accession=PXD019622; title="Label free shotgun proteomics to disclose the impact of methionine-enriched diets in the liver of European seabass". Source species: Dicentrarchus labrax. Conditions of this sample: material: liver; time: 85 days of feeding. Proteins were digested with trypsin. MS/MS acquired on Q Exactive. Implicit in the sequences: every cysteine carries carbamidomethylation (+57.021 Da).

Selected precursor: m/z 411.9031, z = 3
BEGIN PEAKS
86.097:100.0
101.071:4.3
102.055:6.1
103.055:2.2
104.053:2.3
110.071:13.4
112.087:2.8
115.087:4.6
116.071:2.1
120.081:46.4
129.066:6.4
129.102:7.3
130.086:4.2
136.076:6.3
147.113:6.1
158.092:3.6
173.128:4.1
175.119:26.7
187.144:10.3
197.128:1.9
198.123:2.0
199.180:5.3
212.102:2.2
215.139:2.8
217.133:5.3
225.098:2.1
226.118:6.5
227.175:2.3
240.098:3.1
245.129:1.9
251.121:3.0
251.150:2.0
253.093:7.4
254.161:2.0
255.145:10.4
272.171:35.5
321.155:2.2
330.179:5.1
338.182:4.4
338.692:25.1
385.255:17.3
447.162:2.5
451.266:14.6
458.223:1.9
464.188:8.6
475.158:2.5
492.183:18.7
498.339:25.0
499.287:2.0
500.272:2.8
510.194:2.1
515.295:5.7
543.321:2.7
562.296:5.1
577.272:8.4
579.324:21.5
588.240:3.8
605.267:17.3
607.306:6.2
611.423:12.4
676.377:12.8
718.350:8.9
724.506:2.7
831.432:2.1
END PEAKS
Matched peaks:
175.119: y1
272.171: y2
385.255: y3
498.339: y4
611.423: y5
724.506: y6
510.194: b4
158.092: y1-NH3
254.161: y2-H2O
255.145: y2-NH3
240.098: b2-H2O
492.183: b4-H2O
605.267: b5-H2O
718.350: b6-H2O
831.432: b7-H2O
102.055: a1
199.180: IL-CO internal
225.098: DH-CO internal
227.175: IL internal
251.150: HI internal
253.093: DH internal
86.097: Imm-L/I
101.071: Imm-Q
110.071: Imm-H
112.087: Imm-R-NH3
Call: EQDHILIIPR (very high)
Mass error: -0.2 ppm
Intensity explained: 56%
Bonds covered: 6 of 9
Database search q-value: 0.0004
Observed mass: 1232.687 Da
Residues whose order the peaks leave open: E1-H4